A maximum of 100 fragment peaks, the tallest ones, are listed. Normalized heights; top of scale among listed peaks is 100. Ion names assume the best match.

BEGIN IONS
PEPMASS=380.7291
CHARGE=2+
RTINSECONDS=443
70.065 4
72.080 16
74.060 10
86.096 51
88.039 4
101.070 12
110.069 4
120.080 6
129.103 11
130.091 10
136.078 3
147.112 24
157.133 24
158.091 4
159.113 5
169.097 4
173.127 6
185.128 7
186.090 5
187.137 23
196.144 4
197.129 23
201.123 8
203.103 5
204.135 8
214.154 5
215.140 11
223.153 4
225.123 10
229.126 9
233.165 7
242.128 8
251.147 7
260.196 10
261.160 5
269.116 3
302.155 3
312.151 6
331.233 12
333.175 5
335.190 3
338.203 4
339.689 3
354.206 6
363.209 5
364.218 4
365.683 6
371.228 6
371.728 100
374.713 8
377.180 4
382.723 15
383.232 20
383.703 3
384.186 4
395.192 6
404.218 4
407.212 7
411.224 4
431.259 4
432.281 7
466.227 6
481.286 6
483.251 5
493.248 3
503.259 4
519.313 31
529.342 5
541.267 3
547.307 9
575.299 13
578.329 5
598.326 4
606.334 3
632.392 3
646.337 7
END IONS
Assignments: 147.112 [y1 +K], 260.196 [y2 +I], 331.233 [y3 +A], 432.281 [y4 +T], 519.313 [y5 +S], 632.392 [y6 +L], 129.103 [y1-H2O], 225.123 [b2-NH3], 312.151 [b3-NH3], 483.251 [b5-H2O], 101.070 [a1], 214.154 [a2], 371.728 [p-H2O^2], 74.060 [imm. T], 86.096 [imm. L/I]
Candidate sequences:
* QLSTAIK (confidence 99%)
Molecular formula: C33H61N9O11
Calculated mass: 759.4491 Da
Intensity explained: 42%
Bonds covered: 6 of 6
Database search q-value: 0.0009
Taxon: Methylotuvimicrobium alcaliphilum
Precursor neutral mass: 759.444 Da

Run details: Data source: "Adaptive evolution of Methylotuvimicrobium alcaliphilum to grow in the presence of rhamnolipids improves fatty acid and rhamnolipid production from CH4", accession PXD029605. The sample originates from Methylotuvimicrobium alcaliphilum 20Z. Sample details: material: cells; medium: Pi medium with methane. The sample was digested using trypsin. The data come from 6550 iFunnel Q-TOF LC/MS.